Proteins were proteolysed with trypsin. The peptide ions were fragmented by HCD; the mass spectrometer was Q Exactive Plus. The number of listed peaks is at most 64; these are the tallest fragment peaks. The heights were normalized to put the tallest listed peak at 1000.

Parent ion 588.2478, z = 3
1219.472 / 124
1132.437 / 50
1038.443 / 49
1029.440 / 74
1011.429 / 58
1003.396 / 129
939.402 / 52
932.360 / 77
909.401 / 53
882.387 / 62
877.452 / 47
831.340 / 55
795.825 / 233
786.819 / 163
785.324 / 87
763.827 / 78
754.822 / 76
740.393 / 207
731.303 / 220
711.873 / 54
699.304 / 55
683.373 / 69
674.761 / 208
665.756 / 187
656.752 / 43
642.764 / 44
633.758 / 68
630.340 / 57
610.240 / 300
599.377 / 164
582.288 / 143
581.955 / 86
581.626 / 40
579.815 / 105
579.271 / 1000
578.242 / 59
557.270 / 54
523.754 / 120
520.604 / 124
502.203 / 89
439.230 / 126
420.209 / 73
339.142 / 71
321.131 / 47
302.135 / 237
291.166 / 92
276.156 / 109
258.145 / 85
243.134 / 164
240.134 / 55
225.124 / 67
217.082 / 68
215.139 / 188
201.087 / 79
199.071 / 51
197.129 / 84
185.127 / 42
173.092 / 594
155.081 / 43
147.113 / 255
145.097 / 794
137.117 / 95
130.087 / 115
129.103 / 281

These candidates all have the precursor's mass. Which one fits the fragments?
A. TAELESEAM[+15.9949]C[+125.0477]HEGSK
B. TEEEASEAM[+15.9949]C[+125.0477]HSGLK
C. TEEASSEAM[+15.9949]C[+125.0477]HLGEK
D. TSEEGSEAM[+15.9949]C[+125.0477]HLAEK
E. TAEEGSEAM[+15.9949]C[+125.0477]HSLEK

Answer: A

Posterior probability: 99%
Ions assigned:
mz,ion
145.097,a2
173.092,b2
610.240,y10²⁺
129.103,y1-H2O
147.113,y1
302.135,b3
795.825,y13²⁺
731.303,y12²⁺
674.761,y11²⁺
215.139,internal EL-CO
665.756,y11-H2O²⁺
243.134,internal EL
786.819,y13-H2O²⁺
1003.396,y8
1219.472,y10
130.087,y1-NH3
291.166,y3
502.203,y8²⁺
785.324,y6
201.087,internal AE
763.827,y13-CH4SO²⁺
932.360,y7
420.209,y4
217.082,internal ES
225.124,internal EL-H2O
578.242,y10-CH4SO²⁺
699.304,y12-CH4SO²⁺
831.340,y14²⁺
557.270,y5
939.402,y8-CH4SO
199.071,internal ES-H2O
1132.437,y9
642.764,y11-CH4SO²⁺
155.081,b2-H2O